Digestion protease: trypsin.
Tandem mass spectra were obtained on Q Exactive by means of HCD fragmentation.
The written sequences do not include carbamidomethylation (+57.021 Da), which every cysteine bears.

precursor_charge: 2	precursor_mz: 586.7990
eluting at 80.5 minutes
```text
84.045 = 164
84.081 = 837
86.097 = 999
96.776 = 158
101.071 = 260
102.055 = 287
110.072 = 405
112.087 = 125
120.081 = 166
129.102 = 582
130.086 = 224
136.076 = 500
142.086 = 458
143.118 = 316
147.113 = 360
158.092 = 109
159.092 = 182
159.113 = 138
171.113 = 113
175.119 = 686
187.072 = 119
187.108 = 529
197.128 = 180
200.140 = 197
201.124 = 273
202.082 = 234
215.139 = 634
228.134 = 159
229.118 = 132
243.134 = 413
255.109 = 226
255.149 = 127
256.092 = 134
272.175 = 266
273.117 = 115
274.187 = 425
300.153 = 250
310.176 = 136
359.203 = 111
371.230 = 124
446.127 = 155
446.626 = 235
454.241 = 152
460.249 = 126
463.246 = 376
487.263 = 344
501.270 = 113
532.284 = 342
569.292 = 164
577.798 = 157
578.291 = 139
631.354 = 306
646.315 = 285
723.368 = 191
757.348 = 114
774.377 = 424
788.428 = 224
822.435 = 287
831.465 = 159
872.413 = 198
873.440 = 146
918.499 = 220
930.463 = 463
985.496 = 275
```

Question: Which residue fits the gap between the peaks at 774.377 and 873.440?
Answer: A difference of 99.063 is observed; it matches valine (V), residue mass 99.068.

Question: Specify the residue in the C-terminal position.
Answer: R, that is, arginine.

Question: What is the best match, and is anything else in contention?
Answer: LEGVQADADVR (near certain, 99%)

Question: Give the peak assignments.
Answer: immonium L/I at 86.097; y1 at 175.119; a2 at 215.139; y9 at 930.463; y2 at 274.187; y7 at 774.377; b2 at 243.134; immonium E at 102.055; y6 at 646.315; immonium Q at 101.071; b3 at 300.153; immonium E-H2O at 84.045; precursor-H2O++ at 577.798; y8 at 873.440; precursor-NH3++ at 578.291; y4 at 460.249; immonium R-NH3 at 112.087; y7-NH3 at 757.348; y1-NH3 at 158.092

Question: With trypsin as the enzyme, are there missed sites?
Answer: There are none.

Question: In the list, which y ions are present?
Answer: y1, y2, y4, y6, y7, y8 and y9.

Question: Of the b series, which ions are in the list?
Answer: b2 and b3.